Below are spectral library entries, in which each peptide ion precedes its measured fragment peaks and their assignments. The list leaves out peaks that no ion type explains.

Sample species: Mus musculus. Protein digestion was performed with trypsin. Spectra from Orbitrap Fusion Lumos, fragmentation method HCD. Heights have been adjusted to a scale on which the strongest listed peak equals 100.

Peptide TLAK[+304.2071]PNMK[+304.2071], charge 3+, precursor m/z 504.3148
187.144 <100>(a2) 215.139 <62>(b2) 286.177 <12>(b3) 305.215 <77>(whole tag)
388.719 <10>(y4-NH3++) 397.232 <18>(y4++) 451.321 <80>(y1) 582.361 <41>(y2)
613.381 <10>(y5++) 617.431 <6>(internal-LAK[+304.2071]) 648.902 <5>(y6++) 679.376 <11>(y3-NH3)
690.484 <8>(a4) 696.404 <27>(y3) 718.480 <19>(b4) 793.457 <66>(y4)
Reliability: firm, 99%

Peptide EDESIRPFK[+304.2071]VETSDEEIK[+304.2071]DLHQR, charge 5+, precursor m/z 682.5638
102.055 <47>(a1) 110.071 <13>(imm H) 175.119 <34>(y1) 217.082 <19>(a2)
220.622 <15>(y3++) 227.067 <31>(b2-H2O) 245.077 <20>(b2) 303.178 <22>(y2)
305.215 <35>(whole tag) 356.110 <11>(b3-H2O) 440.237 <36>(y3) 443.141 <9>(b4-H2O)
548.337 <14>(internal-K[+304.2071]D) 550.829 <44>(y6++) 553.322 <76>(y4) 607.372 <38>(y7++)
661.421 <10>(internal-K[+304.2071]VE) 668.349 <38>(y5) 671.893 <29>(y8++) 694.879 <100>(b9-H2O++)
712.328 <20>(b6-H2O) 727.410 <15>(y9-H2O++) 736.415 <33>(y9++) 744.413 <33>(b10-H2O++)
753.421 <11>(b10++) 793.928 <25>(y10++) 808.936 <26>(b11-H2O++) 817.941 <11>(b11++)
837.445 <34>(y11++) 859.460 <12>(b12-H2O++) 887.968 <28>(y12++) 952.491 <11>(y13++)
960.498 <25>(b14-H2O++) 969.496 <11>(b14++) 1025.011 <13>(b15-H2O++)
Reliability: firm, 99%

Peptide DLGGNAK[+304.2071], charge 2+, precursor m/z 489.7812
115.050 <6>(internal-GG) 158.092 <4>(internal-NA-CO) 172.072 <6>(internal-GN) 186.087 <3>(internal-NA)
201.123 <97>(a2) 229.093 <13>(internal-GGN) 229.118 <21>(b2) 243.109 <3>(internal-GNA)
286.140 <7>(b3) 300.130 <5>(internal-GGNA) 305.215 <15>(whole tag) 343.161 <3>(b4)
440.178 <3>(b5-NH3) 451.320 <100>(y1) 522.357 <46>(y2) 619.374 <10>(y3-NH3)
636.401 <13>(y3) 676.395 <4>(y4-NH3) 693.422 <10>(y4) 733.417 <9>(y5-NH3)
750.444 <24>(y5)
Reliability: good, 95%